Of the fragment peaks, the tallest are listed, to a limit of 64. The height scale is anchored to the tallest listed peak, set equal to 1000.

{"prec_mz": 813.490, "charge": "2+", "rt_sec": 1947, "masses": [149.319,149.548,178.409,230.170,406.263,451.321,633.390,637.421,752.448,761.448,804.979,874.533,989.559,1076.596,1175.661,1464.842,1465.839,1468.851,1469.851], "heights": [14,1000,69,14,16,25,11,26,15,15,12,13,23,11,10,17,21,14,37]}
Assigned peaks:
451.321,y1 +K(+304.21)
637.421,y3 +SV
752.448,y4 +D
406.263,b1 +(+304.21)-T
633.390,b3 +LN
761.448,b4 +Q
874.533,b5 +I
989.559,b6 +D
1076.596,b7 +S
1175.661,b8 +V
804.979,prec-NH3 2+
ID: (+304.21)-TLNQIDSVK(+304.21)
Certainty: 0.90
Mods: a TMTpro tag on the N-terminus and a TMTpro tag on K9
Molecular formula: C59[13C]14H126N14[15N]4O22
Calculated mass: 1624.9645 Da
Backbone bonds with an ion: 7 of 8
Protein: Alpha-2-HS-glycoprotein (AHSG, P12763)
Protein's organism: Bos taurus
Stretches of unproven order: L2-N3

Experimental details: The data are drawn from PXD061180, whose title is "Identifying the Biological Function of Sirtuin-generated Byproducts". The sample analysed here came from Homo sapiens. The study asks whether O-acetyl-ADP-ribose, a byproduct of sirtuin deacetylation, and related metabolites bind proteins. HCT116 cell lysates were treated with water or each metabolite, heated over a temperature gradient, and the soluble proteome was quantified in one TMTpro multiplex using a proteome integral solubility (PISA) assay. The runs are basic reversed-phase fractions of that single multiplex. Sample conditions: strain: HCT116; material: cell lysate; extract: soluble fraction after 48-58 °C heat gradient; multiplexed treatments: water control, O-acetyl-ADP-ribose, ADP-ribose, nicotinamide, NAD, AMP (1 mM each). Digestion protease: trypsin. Fragment spectra were generated by HCD and measured on Orbitrap Fusion Lumos.